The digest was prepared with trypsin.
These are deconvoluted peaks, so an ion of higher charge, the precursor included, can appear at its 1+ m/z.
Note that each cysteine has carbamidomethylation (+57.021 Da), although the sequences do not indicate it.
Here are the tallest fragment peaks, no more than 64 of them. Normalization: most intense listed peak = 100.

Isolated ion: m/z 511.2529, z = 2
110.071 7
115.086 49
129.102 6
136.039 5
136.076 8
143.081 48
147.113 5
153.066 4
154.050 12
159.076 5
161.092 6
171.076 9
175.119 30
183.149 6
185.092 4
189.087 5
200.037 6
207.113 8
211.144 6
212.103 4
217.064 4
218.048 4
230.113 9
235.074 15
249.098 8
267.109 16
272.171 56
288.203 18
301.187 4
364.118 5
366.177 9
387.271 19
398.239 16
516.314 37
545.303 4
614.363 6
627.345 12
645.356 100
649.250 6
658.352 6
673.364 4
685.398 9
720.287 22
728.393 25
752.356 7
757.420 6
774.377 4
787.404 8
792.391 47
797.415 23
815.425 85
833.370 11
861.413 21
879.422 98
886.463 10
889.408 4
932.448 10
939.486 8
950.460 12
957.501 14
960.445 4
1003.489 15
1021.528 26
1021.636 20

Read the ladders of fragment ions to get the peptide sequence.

Since the precursor at m/z 511.2529 has charge 2+, its neutral mass is 1020.491 Da.

y series | from C-terminus | start H2O + H+ (19.018):
y1 175.119: +156.101 = R
y2 288.203: +113.084 = L/I
y3 387.271: +99.068 = V
y4 516.314: +129.043 = E
y5 645.356: +129.042 = E
y6 792.391: +147.035 = M(+15.99)
y7 879.422: +87.031 = S
y8 950.460: +71.038 = A
From the final y ion to the full peptide (MH+): 71.04 = A

b series read N-terminus first; origin at a proton (1.007):
b2 143.081: +142.074 = possibly A + A
b3 230.113: +87.032 = S

So the match is AASM[Oxidation]EEVLR, and its mass works out to 1020.491 Da. Telling L from I takes more than these masses.

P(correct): 0.99
Assigned peaks: y1 175.119; y2 288.203; y3 387.271; y4 516.314; y5 645.356; y6 792.391; y7 879.422; y8 950.460; b2 143.081; b3 230.113; y5-H2O 627.345; y6-CH4SO 728.393; y6-H2O 774.377; y7-CH4SO 815.425; y7-H2O 861.413; y8-CH4SO 886.463; y8-H2O 932.448; b3-H2O 212.103; a2 115.086; internal AS 159.076; internal SM[Oxidation]-H2O 217.064; internal SM[Oxidation] 235.074; internal SM[Oxidation]E 364.118